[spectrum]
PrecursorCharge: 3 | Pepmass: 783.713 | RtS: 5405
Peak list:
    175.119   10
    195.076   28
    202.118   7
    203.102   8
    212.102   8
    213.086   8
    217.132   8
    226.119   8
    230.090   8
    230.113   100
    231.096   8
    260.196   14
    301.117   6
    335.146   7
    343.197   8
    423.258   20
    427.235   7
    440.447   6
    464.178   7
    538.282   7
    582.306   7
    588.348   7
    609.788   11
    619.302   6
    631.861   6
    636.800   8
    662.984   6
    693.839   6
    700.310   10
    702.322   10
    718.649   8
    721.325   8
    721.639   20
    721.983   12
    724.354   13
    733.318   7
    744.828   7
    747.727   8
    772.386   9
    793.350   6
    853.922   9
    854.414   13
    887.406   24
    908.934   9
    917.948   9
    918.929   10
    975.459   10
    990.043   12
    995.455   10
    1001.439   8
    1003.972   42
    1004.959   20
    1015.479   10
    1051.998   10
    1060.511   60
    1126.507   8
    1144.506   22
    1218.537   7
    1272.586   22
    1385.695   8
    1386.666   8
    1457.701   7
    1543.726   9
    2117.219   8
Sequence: TQLGDQYSALKEQYGEDYLK - 99%
PTMs: none
Chemical formula: C104H157N25O37
Calculated mass: 2348.1172 Da
Intensity explained: 57%
Protein match: Foldase protein PrsA (prsA, A0ABM5LUI5)
Species: Bacillus atrophaeus
Measured neutral mass: 2348.117 Da
Order not fixed by the main ion series: T1-Q2, S8-A9, G15-E16, L19-K20
Assignments: b2 = 230.113, y18++ = 1060.511, y17++ = 1003.972, y7 = 887.406, y10 = 1272.586, y9 = 1144.506, y3 = 423.258, y2 = 260.196, y6 = 724.354, y16++ = 975.459, y17-NH3++ = 995.455, y8 = 1015.479, y18-NH3++ = 1051.998, y14++ = 853.922, y13++ = 772.386, y15-H2O++ = 908.934, y15++ = 917.948, b3 = 343.197, b2-H2O = 212.102, y9-H2O = 1126.507, b2-NH3 = 213.086, y10++ = 636.800, y11 = 1385.695, int GDQY = 464.178, a2 = 202.118, y4 = 538.282, int GDQ = 301.117

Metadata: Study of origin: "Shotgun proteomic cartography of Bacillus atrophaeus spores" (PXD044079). Sample organism: Bacillus atrophaeus ATCC 9372. Conditions of this sample: strain: ATCC 9372; material: spores; extract: SDS-PAGE single band, trypsin digest. Proteins were proteolysed with trypsin. The data come from Q Exactive HF.